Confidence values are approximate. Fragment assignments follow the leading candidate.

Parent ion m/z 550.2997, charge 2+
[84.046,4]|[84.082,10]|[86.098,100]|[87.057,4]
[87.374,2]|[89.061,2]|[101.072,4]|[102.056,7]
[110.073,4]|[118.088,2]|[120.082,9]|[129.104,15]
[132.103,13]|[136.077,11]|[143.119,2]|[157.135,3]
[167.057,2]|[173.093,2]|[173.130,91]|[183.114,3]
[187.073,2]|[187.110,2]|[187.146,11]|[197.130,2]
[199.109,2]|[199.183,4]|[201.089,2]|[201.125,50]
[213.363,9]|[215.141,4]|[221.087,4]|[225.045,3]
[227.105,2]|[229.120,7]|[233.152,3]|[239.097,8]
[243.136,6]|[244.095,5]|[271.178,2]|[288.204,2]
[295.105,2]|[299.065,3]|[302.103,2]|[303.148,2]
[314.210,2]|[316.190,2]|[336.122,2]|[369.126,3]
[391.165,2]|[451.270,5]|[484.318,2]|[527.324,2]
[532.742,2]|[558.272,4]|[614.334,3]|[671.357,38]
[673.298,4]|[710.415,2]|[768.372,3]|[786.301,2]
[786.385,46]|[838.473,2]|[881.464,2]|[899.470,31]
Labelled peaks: y1 +L 132.103, y2 +R 288.204, y3 +Y 451.270, y4 +Y 614.334, y5 +G 671.357, y6 +D 786.385, y7 +I 899.470, b2 +SL 201.125, b3 +I 314.210, y2-NH3 271.178, y6-H2O 768.372, y7-H2O 881.464, b2-H2O 183.114, a2 173.130, int(ID) 229.120, int(DGY) 336.122, immonium L/I 86.098, immonium Y 136.077
Match: SLIDGYYRL (99%)
Modified residues: none | Elemental formula: C51H78N12O15 | Calculated monoisotopic mass: 1098.5710 Da | Precursor mass error: +12.6 ppm | Share of listed intensity explained: 70% | Bond coverage: 7 of 8 | Source protein: Tyrosine-protein kinase JAK2 (JAK2, O60674) | Organism: Homo sapiens | Observed mass: 1098.585 Da | Order not shown by the fragments: S1-L2

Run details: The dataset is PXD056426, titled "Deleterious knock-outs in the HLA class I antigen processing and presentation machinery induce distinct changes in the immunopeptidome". This sample is of Homo sapiens origin. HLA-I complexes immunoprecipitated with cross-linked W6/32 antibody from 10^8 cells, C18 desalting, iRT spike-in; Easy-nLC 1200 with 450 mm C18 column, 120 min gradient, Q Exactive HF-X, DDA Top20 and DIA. Which protease was used? None; the peptides were measured undigested. The method of fragmentation was HCD.